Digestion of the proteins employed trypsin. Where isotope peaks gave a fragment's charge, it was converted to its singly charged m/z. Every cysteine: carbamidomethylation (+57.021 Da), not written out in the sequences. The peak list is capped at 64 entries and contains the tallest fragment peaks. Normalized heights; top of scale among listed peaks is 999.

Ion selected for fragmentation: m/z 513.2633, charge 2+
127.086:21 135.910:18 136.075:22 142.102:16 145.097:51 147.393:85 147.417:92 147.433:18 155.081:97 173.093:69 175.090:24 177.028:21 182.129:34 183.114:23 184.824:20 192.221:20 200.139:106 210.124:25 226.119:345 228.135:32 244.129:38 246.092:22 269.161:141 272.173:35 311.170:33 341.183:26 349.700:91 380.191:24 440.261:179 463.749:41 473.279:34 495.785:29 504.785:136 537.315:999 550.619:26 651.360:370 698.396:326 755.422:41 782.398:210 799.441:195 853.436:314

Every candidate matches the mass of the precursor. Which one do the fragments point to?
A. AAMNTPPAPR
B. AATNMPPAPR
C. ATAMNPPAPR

Option C: ATAMNPPAPR. A count of matched b and y ions gives 4 for A, 6 for B and 9 for C.

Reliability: confident, 99%
Assigned peaks: 145.097 is a2, 155.081 is b2-H2O, 173.093 is b2, 226.119 is b3-H2O, 244.129 is b3, 246.092 is internal MN, 269.161 is y5++, 272.173 is y2, 380.191 is internal NPPA, 440.261 is y4, 537.315 is y5, 651.360 is y6, 782.398 is y7, 853.436 is y8